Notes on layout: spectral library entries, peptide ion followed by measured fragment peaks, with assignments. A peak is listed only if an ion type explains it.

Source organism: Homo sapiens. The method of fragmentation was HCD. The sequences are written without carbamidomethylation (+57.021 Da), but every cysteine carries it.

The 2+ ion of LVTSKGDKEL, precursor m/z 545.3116
102.055	4 = E immonium
132.102	6 = y1
185.165	100 = a2
213.159	38 = b2
216.134	5 = internal SK
243.134	18 = y2-H2O
314.206	4 = b3
388.710	3 = y7²⁺
389.243	7 = y3
429.244	4 = internal KGDK
430.190	3 = internal GDKE
439.235	24 = y8²⁺
470.759	5 = b9-H2O²⁺
479.764	10 = b9²⁺
488.769	18 = y9²⁺
536.303	5 = p-H2O²⁺
536.796	5 = p-NH3²⁺
561.286	9 = y5
689.384	11 = y6
776.413	11 = y7
859.449	7 = y8-H2O
877.461	55 = y8
976.533	7 = y9
Chance of being right: 0.99

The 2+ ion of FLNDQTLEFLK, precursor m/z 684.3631
120.081	100 = F immonium
129.103	9 = y1-H2O
130.087	7 = y1-NH3
147.113	14 = y1
228.135	5 = internal LN
233.165	83 = a2
260.197	8 = y2
261.160	20 = b2
407.266	15 = y3
536.309	13 = y4
649.394	9 = y5
750.440	17 = y6
861.475	7 = y7-NH3
878.500	11 = y7
993.526	18 = y8
1090.543	8 = y9-NH3
1107.569	48 = y9
1220.657	6 = y10
Chance of being right: 0.99

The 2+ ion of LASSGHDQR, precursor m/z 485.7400
110.072	3 = H immonium
157.133	44 = a2
175.119	7 = y1
185.128	30 = b2
254.149	4 = b3-H2O
278.136	5 = y4²⁺
286.150	5 = y2-NH3
303.177	89 = y2
306.646	4 = y5²⁺
350.162	17 = y6²⁺
369.152	4 = internal SSGH
384.673	5 = y7-H2O²⁺
393.679	34 = y7²⁺
418.203	6 = y3
420.190	13 = y8-H2O²⁺
429.196	26 = y8²⁺
476.732	11 = p-H2O²⁺
612.285	16 = y5
668.298	15 = b7
699.318	37 = y6
769.325	7 = y7-NH3
786.349	100 = y7
857.390	24 = y8
Chance of being right: 0.99

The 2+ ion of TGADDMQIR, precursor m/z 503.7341
74.061	67 = a1
84.045	34 = Q-NH3 immonium
86.097	58 = L/I immonium
88.040	16 = D immonium
101.071	31 = Q immonium
104.053	6 = M immonium
129.066	18 = internal GA
131.081	38 = a2
141.066	10 = b2-H2O
159.076	100 = b2
175.119	28 = y1
230.114	12 = b3
288.203	9 = y2
327.131	10 = b4-H2O
416.261	14 = y3
547.302	37 = y4
662.329	46 = y5
777.355	60 = y6
848.394	38 = y7
905.412	33 = y8
Chance of being right: 0.99